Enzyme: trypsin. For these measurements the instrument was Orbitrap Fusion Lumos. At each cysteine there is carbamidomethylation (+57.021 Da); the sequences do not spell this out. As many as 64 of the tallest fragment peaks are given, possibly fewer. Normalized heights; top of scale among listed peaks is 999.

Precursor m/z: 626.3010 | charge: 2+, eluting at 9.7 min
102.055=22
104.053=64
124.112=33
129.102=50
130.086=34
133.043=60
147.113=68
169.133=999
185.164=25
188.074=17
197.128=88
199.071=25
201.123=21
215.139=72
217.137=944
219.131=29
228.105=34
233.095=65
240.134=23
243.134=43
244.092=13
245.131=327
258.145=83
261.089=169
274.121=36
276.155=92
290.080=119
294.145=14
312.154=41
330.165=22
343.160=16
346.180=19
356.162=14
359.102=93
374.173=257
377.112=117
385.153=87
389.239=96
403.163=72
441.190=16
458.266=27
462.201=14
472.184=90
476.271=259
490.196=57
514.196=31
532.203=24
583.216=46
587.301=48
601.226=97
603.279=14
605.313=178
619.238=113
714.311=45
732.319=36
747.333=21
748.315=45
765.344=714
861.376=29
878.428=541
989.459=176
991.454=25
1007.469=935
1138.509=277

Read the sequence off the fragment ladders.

With a charge of 2+, the precursor at m/z 626.3010 amounts to 1250.587 Da as a neutral molecule.

The y-ion series, read from the C-terminus, with a start of 19.018 (water plus a proton):
y1 147.113: +128.095 = K
y2 276.155: +129.042 = E
y3 389.239: +113.084 = L/I
y4 476.271: +87.032 = S
y5 605.313: +129.042 = E
y6 765.344: +160.031 = C(+57.02)
y7 878.428: +113.084 = L/I
y8 1007.469: +129.041 = E
y9 1138.509: +131.040 = M
The gap from the last y ion to the whole peptide (MH+) is 113.09, which corresponds to L/I

b-ion series, N-terminus onward, starting at 1.007 (a proton):
b2 245.131: +244.124 = a gap (could be F + P, or L/I + M, in either order)
b3 374.173: +129.042 = E

The spectrum matches LMEICESLEK, whose calculated mass is 1250.589 Da. The masses do not tell L from I, so that choice is not read from the ladders.

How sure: secure
Labelled peaks: 102.055 = immonium E; 104.053 = immonium M; 129.102 = y1-H2O; 130.086 = y1-NH3; 133.043 = immonium C(cam); 147.113 = y1; 201.123 = internal SL; 215.139 = internal EI-CO; 217.137 = a2; 233.095 = internal ME-CO; 243.134 = internal EI; 245.131 = b2; 258.145 = y2-H2O; 261.089 = internal ME; 274.121 = internal IC; 276.155 = y2; 290.080 = internal CE; 312.154 = internal ESL-H2O; 330.165 = internal ESL; 346.180 = a3; 356.162 = b3-H2O; 359.102 = internal CES-H2O; 374.173 = b3; 377.112 = internal CES; 385.153 = internal EIC-H2O; 389.239 = y3; 403.163 = internal EIC; 476.271 = y4; 490.196 = internal ICES; 532.203 = internal EICE; 587.301 = y5-H2O; 605.313 = y5; 747.333 = y6-H2O; 748.315 = y6-NH3; 765.344 = y6; 878.428 = y7; 989.459 = y8-H2O; 1007.469 = y8; 1138.509 = y9